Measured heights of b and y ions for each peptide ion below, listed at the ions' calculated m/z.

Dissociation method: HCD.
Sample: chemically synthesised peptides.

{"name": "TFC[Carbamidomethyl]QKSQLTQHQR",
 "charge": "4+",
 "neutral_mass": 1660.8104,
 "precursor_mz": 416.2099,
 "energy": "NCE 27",
 "ions": {"175.119": [50, "y1"],"220.622": [50, "y3(2+)"],"249.123": [80, "b2"],"303.178": [100, "y2"],"335.175": [80, "y5(2+)"],"391.717": [60, "y6(2+)"],"418.562": [20, "y10(3+)"],"440.236": [200, "y3"],"471.905": [1000, "y11(3+)"],"499.262": [120, "y8(2+)"],"520.928": [440, "y12(3+)"],"563.310": [170, "y9(2+)"],"568.295": [190, "y4"],"627.339": [80, "y10(2+)"],"669.343": [170, "y5"],"707.354": [70, "y11(2+)"],"782.427": [50, "y6"],"997.517": [20, "y8"]}}

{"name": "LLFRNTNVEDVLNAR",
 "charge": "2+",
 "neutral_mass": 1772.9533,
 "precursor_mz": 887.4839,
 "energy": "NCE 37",
 "ions": {"175.119": [360, "y1"],"227.175": [220, "b2"],"246.156": [90, "y2"],"360.199": [80, "y3"],"430.243": [20, "b7(2+)"],"473.283": [90, "y4"],"479.777": [30, "b8(2+)"],"530.345": [120, "b4"],"572.352": [1000, "y5"],"601.812": [110, "b10(2+)"],"644.388": [20, "b5"],"687.378": [160, "y6"],"700.866": [60, "y12(2+)"],"774.400": [80, "y13(2+)"],"800.428": [20, "b14(2+)"],"816.421": [170, "y7"],"859.478": [140, "b7"],"915.489": [120, "y8"],"958.547": [60, "b8"],"1029.532": [150, "y9"],"1087.589": [130, "b9"],"1130.580": [250, "y10"],"1202.616": [850, "b10"],"1244.623": [250, "y11"],"1301.685": [120, "b11"],"1414.769": [50, "b12"],"1528.812": [30, "b13"]}}

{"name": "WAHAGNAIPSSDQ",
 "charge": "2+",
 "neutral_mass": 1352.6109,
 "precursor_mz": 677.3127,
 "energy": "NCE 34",
 "ions": {"147.076": [490, "y1"],"262.103": [270, "y2"],"349.135": [150, "y3"],"395.183": [270, "b3"],"436.167": [110, "y4"],"466.220": [130, "b4"],"523.241": [70, "b5"],"533.220": [1000, "y5"],"637.284": [110, "b6"],"646.304": [20, "y6"],"708.321": [540, "b7"],"821.405": [380, "b8"],"1207.549": [10, "b12"]}}

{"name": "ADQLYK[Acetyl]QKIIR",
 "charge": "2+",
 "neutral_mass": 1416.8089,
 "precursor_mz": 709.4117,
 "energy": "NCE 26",
 "ions": {"175.119": [290, "y1"],"187.071": [70, "b2"],"288.203": [190, "y2"],"315.130": [620, "b3"],"401.287": [250, "y3"],"414.277": [50, "y6(2+)"],"428.214": [280, "b4"],"495.808": [240, "y7(2+)"],"529.382": [180, "y4"],"552.350": [310, "y8(2+)"],"565.814": [10, "b9(2+)"],"591.277": [120, "b5"],"616.380": [1000, "y9(2+)"],"657.441": [370, "y5"],"673.893": [290, "y10(2+)"],"761.383": [110, "b6"],"827.546": [600, "y6"],"889.441": [70, "b7"],"990.609": [980, "y7"],"1017.536": [40, "b8"],"1103.693": [330, "y8"],"1130.620": [140, "b9"],"1231.752": [40, "y9"],"1243.704": [150, "b10"]}}

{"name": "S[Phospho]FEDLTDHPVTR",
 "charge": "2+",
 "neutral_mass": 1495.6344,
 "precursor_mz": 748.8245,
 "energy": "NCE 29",
 "ions": {"276.167": [130, "y2"],"315.074": [110, "b2"],"375.235": [50, "y3"],"413.214": [80, "y7(2+)"],"444.117": [100, "b3"],"469.756": [190, "y8(2+)"],"472.288": [1000, "y4"],"527.270": [380, "y9(2+)"],"559.144": [120, "b4"],"591.791": [410, "y10(2+)"],"609.347": [810, "y5"],"665.325": [290, "y11(2+)"],"724.374": [350, "y6"],"825.421": [770, "y7"],"938.505": [300, "y8"],"1025.361": [110, "b8"],"1053.532": [580, "y9"],"1182.575": [150, "y10"]}}

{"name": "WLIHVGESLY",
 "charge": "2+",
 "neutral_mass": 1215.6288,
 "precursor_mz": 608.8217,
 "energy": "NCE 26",
 "ions": {"182.081": [1000, "y1"],"295.165": [180, "y2"],"300.171": [140, "b2"],"382.197": [40, "y3"],"413.255": [10, "b3"],"418.227": [20, "b7(2+)"],"461.743": [210, "b8(2+)"],"511.240": [10, "y4"],"518.285": [90, "b9(2+)"],"550.314": [60, "b4"],"568.261": [20, "y5"],"649.382": [150, "b5"],"667.330": [30, "y6"],"706.404": [30, "b6"],"804.389": [70, "y7"],"835.446": [200, "b7"],"917.473": [310, "y8"],"922.478": [750, "b8"],"1030.557": [70, "y9"],"1035.562": [610, "b9"]}}

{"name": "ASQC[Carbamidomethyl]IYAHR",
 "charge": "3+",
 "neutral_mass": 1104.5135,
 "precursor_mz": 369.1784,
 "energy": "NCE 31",
 "ions": {"156.593": [30, "y2(2+)"],"159.076": [110, "b2"],"175.119": [600, "y1"],"192.111": [30, "y3(2+)"],"273.643": [90, "y4(2+)"],"287.135": [20, "b3"],"312.178": [280, "y2"],"330.185": [30, "y5(2+)"],"383.215": [620, "y3"],"410.200": [40, "y6(2+)"],"447.166": [30, "b4"],"517.745": [10, "y8(2+)"],"546.278": [1000, "y4"],"659.362": [350, "y5"],"819.393": [320, "y6"],"931.409": [20, "b8"]}}

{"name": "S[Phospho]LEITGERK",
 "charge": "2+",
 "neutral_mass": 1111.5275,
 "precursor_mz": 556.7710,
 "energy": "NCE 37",
 "ions": {"147.113": [30, "y1"],"281.090": [90, "b2"],"295.666": [50, "y5(2+)"],"303.214": [100, "y2"],"352.208": [40, "y6(2+)"],"410.132": [120, "b3"],"416.730": [50, "y7(2+)"],"432.257": [30, "y3"],"473.272": [30, "y8(2+)"],"489.278": [360, "y4"],"590.326": [1000, "y5"],"703.410": [900, "y6"],"832.452": [340, "y7"],"945.536": [40, "y8"]}}

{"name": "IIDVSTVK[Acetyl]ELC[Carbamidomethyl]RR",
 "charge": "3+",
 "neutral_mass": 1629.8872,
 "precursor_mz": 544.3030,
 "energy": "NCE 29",
 "ions": {"227.175": [40, "b2"],"342.202": [30, "b3"],"552.303": [20, "y8(2+)"],"595.819": [100, "y9(2+)"],"645.353": [130, "y10(2+)"],"702.867": [1000, "y11(2+)"],"759.409": [240, "y12(2+)"]}}

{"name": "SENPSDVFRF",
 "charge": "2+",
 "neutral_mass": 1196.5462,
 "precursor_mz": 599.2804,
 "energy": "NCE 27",
 "ions": {"166.086": [120, "y1"],"217.082": [390, "b2"],"322.187": [40, "y2"],"331.125": [140, "b3"],"434.222": [340, "y7(2+)"],"469.256": [110, "y3"],"491.243": [260, "y8(2+)"],"568.324": [90, "y4"],"683.351": [100, "y5"],"770.383": [180, "y6"],"867.436": [1000, "y7"],"981.479": [340, "y8"],"1032.474": [20, "b9"]}}